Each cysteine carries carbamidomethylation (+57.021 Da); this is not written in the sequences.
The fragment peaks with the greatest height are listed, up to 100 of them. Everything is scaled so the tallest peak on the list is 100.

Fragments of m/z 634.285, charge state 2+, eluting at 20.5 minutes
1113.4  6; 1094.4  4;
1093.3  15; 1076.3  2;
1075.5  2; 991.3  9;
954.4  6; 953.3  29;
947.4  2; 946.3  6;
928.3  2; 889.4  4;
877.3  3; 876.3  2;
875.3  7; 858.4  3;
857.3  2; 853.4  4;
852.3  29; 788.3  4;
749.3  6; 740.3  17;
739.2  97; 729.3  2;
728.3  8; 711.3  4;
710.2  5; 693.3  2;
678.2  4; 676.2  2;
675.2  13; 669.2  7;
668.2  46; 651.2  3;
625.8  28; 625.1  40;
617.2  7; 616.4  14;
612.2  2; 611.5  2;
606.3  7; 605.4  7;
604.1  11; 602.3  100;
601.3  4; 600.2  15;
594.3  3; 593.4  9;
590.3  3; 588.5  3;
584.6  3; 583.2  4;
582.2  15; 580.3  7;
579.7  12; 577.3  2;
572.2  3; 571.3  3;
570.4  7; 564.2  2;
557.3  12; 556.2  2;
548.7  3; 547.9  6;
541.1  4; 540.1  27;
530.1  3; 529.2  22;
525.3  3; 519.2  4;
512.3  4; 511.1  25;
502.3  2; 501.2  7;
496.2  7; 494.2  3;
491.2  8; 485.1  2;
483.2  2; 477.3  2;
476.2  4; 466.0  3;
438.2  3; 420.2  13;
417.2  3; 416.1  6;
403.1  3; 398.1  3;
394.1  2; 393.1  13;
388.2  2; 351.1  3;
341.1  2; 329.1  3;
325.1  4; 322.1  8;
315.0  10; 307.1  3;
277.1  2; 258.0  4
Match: GPCTLAQM[Oxidation]AM[Oxidation]R - secure, 99%
Formula: C49H86N16O17S3
Monoisotopic mass: 1266.5519 Da
Observed mass: 1266.555 Da
Order not fixed by the main ion series: G1-P2
Peaks accounted for: 315.0: b3; 322.1: y2; 393.1: y3; 394.1: y3 M+1; 398.1: b4-18; 416.1: b4; 511.1: b5-18; 512.3: b5-18 M+1; 529.2: b5; 530.1: b5 M+1; 540.1: y4; 541.1: y4 M+1; 557.3: y9^2; 582.2: b6-18; 583.2: b6-18 M+1; 600.2: b6; 601.3: b6 M+1; 625.1: prec-18^2; 651.2: y5-17; 668.2: y5; 669.2: y5 M+1; 710.2: b7-18; 728.3: b7; 729.3: b7 M+1; 739.2: y6; 740.3: y6 M+1; 852.3: y7; 853.4: y7 M+1; 857.3: b8-18; 858.4: b8-17; 875.3: b8; 876.3: b8 M+1; 928.3: b9-18; 946.3: b9; 947.4: b9 M+1; 953.3: y8; 954.4: y8 M+1; 1093.3: b10; 1094.4: b10 M+1; 1113.4: y9

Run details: Recorded for this sample: run type: standard; material: synthetic tryptic peptide pool. Spectra from Orbitrap Fusion ETD, fragmentation method CID. Low-resolution MS/MS; allow 0.5 m/z on fragment masses. No biological sample was used; the peptides were synthesised.